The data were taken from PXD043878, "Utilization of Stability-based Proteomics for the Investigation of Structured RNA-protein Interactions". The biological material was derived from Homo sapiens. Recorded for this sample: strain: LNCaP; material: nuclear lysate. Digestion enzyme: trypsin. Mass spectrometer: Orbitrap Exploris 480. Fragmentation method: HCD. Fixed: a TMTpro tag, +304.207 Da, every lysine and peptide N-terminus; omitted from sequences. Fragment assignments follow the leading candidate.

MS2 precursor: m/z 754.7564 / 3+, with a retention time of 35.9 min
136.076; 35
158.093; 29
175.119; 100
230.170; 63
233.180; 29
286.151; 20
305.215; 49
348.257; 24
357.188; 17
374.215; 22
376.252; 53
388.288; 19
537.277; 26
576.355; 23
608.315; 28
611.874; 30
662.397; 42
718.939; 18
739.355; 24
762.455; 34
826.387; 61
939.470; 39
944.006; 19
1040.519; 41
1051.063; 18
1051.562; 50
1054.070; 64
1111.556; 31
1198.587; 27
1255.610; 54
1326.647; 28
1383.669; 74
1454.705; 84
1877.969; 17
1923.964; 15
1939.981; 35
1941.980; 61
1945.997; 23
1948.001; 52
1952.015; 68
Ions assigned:
175.119,y1+
374.215,y4+
537.277,y5+
608.315,y6+
739.355,y7+
826.387,y8+
939.470,y9+
1040.519,y10+
1111.556,y11+
1198.587,y12+
1255.610,y13+
1326.647,y14+
1383.669,y15+
1454.705,y16+
944.006,y17++
376.252,b1+
576.355,b7++
611.874,b8++
662.397,b9++
718.939,b10++
762.455,b11++
158.093,y1-NH3+
286.151,y3-NH3+
357.188,y4-NH3+
348.257,a1+
136.076,Y immonium
305.215,intact tag
Candidates, best first:
1. AKAGAGSATLSMAYAGAR	99%
Mods: only the fixed ones | Theoretical neutral mass: 2261.2447 Da | Precursor error: +1.2 ppm | Share of listed intensity explained: 67% | Bond coverage: 15 of 17 | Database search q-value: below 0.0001 | From protein: Malate dehydrogenase, mitochondrial (MDH2, P40926) | Organism: Homo sapiens